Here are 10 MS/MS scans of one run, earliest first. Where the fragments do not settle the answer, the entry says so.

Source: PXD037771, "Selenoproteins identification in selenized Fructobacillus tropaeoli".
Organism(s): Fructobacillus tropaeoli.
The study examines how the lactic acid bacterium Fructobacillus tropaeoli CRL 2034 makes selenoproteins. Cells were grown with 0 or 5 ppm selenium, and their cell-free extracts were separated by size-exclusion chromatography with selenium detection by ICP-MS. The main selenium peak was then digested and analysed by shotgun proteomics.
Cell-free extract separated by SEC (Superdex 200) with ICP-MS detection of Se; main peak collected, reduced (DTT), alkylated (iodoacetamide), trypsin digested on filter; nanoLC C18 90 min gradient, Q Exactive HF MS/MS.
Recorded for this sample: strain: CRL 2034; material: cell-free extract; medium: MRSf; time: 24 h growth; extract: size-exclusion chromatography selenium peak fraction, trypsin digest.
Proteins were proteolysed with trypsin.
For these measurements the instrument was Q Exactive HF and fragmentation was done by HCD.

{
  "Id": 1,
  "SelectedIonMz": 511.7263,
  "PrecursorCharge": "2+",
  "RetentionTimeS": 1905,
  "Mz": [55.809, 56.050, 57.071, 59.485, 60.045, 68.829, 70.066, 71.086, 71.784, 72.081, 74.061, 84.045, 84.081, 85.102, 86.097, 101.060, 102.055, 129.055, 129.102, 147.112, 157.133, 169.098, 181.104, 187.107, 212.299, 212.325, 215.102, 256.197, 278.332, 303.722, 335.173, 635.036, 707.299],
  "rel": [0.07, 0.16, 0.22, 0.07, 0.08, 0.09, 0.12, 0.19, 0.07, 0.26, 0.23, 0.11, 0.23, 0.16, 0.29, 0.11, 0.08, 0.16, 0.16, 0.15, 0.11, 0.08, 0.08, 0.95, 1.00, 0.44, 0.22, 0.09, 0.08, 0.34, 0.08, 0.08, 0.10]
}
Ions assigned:
mz,ion
147.112,y1 +K
335.173,y3 +GM
707.299,y7
215.102,b2 +DV
129.102,y1-H2O
187.107,a2
72.081,imm(V)
74.061,imm(T)
84.045,imm(E-H2O)
84.081,imm(K-NH3)
102.055,imm(E)
Best hit: DVTGADEGMK [0.75]
Measured neutral mass: 1021.438 Da

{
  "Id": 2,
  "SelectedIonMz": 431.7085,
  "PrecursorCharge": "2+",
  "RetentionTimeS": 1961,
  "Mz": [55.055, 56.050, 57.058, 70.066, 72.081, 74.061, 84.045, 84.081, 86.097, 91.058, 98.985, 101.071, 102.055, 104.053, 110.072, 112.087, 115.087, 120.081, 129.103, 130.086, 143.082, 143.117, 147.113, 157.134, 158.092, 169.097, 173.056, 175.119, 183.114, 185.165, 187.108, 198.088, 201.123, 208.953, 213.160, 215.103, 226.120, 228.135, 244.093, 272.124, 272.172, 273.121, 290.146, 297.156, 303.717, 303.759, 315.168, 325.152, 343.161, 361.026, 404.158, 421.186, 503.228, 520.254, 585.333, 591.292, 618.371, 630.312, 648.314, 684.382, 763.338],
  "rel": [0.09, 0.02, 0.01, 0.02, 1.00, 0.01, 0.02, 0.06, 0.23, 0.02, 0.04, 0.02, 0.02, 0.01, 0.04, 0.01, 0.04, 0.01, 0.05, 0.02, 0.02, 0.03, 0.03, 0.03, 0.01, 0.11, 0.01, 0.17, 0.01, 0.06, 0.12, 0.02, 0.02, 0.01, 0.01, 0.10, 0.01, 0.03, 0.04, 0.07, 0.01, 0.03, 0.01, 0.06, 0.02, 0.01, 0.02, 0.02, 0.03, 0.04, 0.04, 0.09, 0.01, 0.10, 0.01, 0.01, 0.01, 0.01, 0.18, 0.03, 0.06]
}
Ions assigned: no ion series assigned
Best hit: unknown
Measured neutral mass: 861.402 Da

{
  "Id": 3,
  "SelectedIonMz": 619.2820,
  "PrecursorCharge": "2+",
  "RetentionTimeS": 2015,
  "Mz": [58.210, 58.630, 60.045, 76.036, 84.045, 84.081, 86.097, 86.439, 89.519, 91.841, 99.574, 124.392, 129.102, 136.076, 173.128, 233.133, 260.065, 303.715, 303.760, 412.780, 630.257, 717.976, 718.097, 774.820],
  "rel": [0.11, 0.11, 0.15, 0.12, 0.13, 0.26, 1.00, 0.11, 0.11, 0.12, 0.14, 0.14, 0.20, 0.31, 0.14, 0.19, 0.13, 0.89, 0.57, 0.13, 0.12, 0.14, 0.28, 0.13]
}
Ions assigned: no ion series assigned
Best hit: unidentified
Measured neutral mass: 1236.549 Da

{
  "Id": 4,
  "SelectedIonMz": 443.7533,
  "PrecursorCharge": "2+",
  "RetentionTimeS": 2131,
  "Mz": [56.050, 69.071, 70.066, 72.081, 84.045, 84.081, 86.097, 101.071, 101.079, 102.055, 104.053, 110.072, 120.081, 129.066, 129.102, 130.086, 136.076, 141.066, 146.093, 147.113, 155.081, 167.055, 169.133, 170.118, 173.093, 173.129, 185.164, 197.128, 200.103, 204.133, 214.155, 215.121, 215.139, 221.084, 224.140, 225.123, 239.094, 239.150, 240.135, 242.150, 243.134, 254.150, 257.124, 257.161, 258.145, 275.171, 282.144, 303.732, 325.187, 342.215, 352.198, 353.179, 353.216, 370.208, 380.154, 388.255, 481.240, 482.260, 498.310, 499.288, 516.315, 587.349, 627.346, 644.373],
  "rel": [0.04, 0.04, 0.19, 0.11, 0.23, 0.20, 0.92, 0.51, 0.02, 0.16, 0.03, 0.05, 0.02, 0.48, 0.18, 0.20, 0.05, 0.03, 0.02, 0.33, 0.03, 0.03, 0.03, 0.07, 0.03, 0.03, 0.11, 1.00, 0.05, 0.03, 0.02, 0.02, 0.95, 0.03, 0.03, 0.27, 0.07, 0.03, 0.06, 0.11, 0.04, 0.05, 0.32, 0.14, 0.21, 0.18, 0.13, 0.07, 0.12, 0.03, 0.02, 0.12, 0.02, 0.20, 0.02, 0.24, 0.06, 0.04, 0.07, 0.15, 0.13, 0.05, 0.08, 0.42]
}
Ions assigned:
mz,ion
147.113,y1 +K
275.171,y2 +Q
388.255,y3 +L
516.315,y4 +Q
587.349,y5 +A
644.373,y6 +G
243.134,b2 +EI
129.102,y1-H2O
130.086,y1-NH3
257.161,y2-H2O
258.145,y2-NH3
499.288,y4-NH3
627.346,y6-NH3
225.123,b2-H2O
282.144,b3-H2O
353.179,b4-H2O
481.240,b5-H2O
102.055,a1
215.139,a2
129.066,internal-GA
200.103,internal-AQ
214.155,internal-QL-CO
242.150,internal-QL
257.124,internal-GAQ
370.208,internal-QLQ
84.045,imm(E-H2O)
84.081,imm(K-NH3)
86.097,imm(L/I)
101.071,imm(Q)
Best hit: EIGAQLQK [0.99]
PTMs: none
Monoisotopic mass: 885.4920 Da
Measured neutral mass: 885.492 Da

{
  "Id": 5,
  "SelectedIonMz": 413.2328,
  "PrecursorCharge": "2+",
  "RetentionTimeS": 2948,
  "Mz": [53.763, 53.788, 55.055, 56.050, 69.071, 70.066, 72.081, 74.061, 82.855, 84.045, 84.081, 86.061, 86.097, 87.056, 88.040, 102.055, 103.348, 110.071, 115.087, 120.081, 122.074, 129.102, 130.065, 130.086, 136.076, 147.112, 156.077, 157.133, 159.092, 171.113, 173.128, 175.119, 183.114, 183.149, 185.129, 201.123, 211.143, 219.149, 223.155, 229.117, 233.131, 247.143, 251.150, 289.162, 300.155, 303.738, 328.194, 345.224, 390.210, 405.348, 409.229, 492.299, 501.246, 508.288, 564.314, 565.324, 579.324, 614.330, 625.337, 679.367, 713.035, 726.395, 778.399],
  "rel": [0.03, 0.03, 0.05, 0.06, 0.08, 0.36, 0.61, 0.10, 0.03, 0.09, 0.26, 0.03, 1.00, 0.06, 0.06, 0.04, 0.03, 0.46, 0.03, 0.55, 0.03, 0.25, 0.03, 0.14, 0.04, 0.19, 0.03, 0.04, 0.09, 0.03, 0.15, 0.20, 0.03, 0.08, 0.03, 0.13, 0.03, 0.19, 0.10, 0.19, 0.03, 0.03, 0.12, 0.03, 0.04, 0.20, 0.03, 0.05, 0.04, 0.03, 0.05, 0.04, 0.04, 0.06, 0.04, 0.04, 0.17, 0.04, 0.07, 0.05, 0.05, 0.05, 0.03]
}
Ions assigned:
mz,ion
175.119,y1 +R
345.224,y3 +GI
508.288,y4 +Y
579.324,y5 +A
726.395,y6 +F
247.143,b2 +VF
328.194,y3-NH3
219.149,a2
171.113,internal-GI
72.081,imm(V)
86.097,imm(L/I)
120.081,imm(F)
136.076,imm(Y)
Best hit: VFAYGIR [0.70]
Measured neutral mass: 824.451 Da

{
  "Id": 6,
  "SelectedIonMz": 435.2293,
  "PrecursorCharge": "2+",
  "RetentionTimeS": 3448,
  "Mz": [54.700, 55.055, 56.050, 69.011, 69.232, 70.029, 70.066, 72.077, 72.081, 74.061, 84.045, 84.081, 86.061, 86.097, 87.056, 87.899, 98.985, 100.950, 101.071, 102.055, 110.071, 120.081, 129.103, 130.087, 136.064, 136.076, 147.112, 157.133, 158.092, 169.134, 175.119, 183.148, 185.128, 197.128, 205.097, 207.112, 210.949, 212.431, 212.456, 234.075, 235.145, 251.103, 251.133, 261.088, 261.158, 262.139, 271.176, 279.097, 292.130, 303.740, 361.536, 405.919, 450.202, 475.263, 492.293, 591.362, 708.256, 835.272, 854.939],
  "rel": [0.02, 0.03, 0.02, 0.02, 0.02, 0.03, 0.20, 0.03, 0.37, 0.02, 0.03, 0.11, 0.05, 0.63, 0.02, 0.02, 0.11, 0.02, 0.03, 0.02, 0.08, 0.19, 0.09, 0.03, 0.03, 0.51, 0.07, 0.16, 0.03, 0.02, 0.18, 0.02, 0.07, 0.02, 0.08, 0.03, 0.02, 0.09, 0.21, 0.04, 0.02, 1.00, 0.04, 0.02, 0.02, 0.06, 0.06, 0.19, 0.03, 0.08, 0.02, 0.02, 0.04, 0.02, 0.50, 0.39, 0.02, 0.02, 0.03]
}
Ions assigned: no ion series assigned
Best hit: none found
Measured neutral mass: 868.444 Da

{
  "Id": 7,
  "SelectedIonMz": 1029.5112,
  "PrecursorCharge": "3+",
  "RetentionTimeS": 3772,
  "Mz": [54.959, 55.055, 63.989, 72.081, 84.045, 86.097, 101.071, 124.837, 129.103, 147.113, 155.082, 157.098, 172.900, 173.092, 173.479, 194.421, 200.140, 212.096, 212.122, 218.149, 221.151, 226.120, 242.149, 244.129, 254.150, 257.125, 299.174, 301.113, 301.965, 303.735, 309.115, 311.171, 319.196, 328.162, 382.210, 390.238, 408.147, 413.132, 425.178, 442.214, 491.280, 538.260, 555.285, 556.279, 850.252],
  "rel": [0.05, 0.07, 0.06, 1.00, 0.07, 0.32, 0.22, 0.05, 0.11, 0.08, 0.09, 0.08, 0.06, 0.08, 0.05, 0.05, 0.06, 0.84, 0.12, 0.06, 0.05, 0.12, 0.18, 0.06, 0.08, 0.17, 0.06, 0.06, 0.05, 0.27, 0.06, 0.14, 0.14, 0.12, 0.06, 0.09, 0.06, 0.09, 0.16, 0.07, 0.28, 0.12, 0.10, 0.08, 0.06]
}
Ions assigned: no ion series assigned
Best hit: unidentified
Measured neutral mass: 3085.512 Da

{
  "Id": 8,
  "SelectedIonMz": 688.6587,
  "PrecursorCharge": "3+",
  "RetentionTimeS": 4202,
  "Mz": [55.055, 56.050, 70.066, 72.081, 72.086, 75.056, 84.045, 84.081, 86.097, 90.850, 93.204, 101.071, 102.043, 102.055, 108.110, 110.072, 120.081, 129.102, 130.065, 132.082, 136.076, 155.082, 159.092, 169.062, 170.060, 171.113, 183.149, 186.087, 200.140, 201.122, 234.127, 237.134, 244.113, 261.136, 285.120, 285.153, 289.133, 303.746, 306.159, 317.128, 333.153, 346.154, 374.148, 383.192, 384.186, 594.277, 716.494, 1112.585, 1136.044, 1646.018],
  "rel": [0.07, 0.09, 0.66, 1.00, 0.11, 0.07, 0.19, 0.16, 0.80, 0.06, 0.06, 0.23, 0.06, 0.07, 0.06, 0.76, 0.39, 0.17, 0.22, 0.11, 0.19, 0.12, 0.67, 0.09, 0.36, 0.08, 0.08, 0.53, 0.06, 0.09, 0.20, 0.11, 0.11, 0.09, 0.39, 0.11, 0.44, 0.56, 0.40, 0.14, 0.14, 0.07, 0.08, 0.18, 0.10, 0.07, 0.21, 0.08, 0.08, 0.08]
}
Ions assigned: no ion series assigned
Best hit: no peptide assigned
Measured neutral mass: 2062.954 Da

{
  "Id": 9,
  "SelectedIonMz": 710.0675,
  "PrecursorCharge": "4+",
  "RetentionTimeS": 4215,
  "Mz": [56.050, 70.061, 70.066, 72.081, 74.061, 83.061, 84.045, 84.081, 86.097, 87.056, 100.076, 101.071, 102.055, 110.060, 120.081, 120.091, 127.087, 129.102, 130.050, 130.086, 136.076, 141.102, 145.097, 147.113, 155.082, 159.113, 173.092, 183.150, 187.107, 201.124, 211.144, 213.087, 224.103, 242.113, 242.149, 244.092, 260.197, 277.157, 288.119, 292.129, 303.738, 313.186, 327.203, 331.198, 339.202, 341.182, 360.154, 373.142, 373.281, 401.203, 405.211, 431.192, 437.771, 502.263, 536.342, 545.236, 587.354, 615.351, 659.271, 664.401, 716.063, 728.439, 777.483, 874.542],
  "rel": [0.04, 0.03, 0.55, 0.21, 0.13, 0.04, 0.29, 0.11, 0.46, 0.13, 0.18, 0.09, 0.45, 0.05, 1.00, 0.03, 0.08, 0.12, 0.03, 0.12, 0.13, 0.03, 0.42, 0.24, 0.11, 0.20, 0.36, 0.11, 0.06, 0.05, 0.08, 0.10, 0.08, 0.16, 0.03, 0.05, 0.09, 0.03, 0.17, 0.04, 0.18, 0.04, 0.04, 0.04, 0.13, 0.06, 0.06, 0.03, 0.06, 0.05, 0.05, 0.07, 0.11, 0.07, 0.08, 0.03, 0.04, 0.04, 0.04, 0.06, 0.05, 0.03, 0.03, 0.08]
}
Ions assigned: no ion series assigned
Best hit: unidentified
Measured neutral mass: 2836.241 Da

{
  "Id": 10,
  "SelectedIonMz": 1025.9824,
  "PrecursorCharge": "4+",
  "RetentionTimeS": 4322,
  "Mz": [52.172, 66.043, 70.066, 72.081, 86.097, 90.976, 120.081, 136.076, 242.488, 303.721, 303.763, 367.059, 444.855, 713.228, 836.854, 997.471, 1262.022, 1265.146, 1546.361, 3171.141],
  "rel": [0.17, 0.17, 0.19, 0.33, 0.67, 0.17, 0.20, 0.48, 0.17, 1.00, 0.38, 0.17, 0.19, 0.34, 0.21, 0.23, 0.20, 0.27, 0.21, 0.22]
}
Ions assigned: no ion series assigned
Best hit: no confident match
Measured neutral mass: 4099.900 Da